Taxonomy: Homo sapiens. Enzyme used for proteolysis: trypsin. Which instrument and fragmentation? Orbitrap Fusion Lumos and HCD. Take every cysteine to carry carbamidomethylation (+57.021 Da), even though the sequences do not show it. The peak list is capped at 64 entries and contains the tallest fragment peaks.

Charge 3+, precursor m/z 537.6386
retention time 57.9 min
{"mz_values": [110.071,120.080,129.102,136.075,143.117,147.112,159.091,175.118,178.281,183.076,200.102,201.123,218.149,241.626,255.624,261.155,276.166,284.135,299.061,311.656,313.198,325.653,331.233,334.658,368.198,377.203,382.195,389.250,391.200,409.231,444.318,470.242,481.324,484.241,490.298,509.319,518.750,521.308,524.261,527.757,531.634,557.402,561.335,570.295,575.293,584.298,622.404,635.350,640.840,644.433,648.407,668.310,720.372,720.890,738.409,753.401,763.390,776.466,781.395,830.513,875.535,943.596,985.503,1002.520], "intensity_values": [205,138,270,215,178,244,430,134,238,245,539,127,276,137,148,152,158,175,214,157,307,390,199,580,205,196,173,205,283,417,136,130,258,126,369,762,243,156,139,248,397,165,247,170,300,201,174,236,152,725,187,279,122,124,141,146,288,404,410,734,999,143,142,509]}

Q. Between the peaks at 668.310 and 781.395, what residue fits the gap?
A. The interval measures 113.085 and matches leucine or isoleucine (L/I), residue mass 113.084.

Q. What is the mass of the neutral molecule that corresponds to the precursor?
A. The neutral mass is 1609.894 Da, from (m/z − 1.00728) × 3.

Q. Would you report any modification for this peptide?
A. No reportable modification.

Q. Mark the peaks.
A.
ion	m/z
y1	147.112
y2	218.149
y3	331.233
y4	444.318
y5	557.402
y6	644.433
y7	830.513
y8	943.596
b4++	255.624
b5++	284.135
b6	668.310
b6++	334.658
b7	781.395
b7++	391.200
b8++	484.241
b9++	527.757
b10++	584.298
b11++	640.840
y1-H2O	129.102
y2-NH3	201.123
b6-H2O++	325.653
b7-H2O	763.390
b7-H2O++	382.195
b9-H2O++	518.750
b10-H2O++	575.293
a7	753.401
parent-H2O+++	531.634
imm H	110.071
imm W	159.091

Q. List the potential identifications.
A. SREHGTLWSLIIAK (0.99)